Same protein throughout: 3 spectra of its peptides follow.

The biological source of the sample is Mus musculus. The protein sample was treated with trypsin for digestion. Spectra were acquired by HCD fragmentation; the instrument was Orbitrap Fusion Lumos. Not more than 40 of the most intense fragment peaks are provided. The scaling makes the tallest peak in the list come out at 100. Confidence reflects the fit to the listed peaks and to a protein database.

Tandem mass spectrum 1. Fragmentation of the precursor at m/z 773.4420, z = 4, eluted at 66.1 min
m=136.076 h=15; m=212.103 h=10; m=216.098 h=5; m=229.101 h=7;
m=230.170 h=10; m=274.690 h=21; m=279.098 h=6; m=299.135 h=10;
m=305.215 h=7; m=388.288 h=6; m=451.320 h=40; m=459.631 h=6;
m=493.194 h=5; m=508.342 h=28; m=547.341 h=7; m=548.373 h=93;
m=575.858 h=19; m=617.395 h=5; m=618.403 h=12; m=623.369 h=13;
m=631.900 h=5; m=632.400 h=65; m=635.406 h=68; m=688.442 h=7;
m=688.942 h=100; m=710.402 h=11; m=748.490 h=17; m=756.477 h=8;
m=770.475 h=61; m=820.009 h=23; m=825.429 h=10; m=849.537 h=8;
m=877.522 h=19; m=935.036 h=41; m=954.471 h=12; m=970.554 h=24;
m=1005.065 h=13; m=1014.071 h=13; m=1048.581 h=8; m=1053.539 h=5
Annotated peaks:
451.320: y1
548.373: y2
274.690: y2^2
635.406: y3
748.490: y4
849.537: y5
575.858: b5^2
632.400: b6^2
688.942: b7^2
770.475: b8^2
820.009: b9^2
877.522: b10^2
935.036: b11^2
970.554: b12^2
1014.071: b13^2
617.395: y3-H2O
1005.065: b13-H2O^2
1048.581: b14-H2O^2
216.098: internal SQ
493.194: internal YVDD
136.076: immonium Y
305.215: cleaved tag
Proposed sequence: (+304.21)-VK(+304.21)QEGILYVDDASSQTISPK(+304.21) (0.99)

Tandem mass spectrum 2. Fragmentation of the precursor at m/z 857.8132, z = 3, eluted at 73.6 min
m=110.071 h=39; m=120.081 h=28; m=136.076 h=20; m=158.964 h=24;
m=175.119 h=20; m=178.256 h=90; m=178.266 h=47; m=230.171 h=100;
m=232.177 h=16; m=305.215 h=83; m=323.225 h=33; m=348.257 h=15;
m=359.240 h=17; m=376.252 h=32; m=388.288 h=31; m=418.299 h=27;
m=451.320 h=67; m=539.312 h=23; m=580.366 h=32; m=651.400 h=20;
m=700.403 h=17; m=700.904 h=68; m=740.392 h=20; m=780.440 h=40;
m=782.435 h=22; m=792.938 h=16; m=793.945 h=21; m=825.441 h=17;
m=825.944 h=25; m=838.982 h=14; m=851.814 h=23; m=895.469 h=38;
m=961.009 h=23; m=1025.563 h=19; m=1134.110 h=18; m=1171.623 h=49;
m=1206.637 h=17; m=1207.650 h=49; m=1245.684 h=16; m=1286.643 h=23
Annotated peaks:
451.320: y1
580.366: y2
651.400: y3
780.440: y4
895.469: y5
1171.623: y7
1286.643: y8
376.252: b1
539.312: b2
740.392: b4
700.904: b7^2
782.435: b8^2
838.982: b9^2
961.009: b11^2
348.257: a1
851.814: prec-H2O^3
136.076: immonium Y
305.215: cleaved tag
Proposed sequence: (+304.21)-AYSNIK(+304.21)DYIDEAEK(+304.21) (0.99)

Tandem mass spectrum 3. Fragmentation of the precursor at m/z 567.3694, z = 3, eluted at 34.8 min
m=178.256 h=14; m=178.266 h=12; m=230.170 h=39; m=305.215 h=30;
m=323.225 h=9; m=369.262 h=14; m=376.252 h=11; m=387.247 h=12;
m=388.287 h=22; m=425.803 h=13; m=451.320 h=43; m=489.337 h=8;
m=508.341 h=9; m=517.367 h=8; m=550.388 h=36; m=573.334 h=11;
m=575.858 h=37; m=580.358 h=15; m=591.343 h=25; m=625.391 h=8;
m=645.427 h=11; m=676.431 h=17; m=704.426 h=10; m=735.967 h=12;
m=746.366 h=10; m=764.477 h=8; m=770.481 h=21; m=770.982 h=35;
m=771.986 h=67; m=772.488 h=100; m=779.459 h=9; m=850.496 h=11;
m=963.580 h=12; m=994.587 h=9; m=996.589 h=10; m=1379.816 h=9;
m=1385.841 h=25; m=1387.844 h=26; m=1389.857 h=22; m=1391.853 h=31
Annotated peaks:
451.320: y1
550.388: y2
779.459: y4
850.496: y5
963.580: y6
369.262: b1^2
425.803: b2^2
575.858: b5^2
625.391: b6^2
305.215: cleaved tag
Proposed sequence: (+304.21)-K(+304.21)LANDVK(+304.21) (0.99)

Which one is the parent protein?
Laminin subunit alpha-2 (Lama2, Q60675).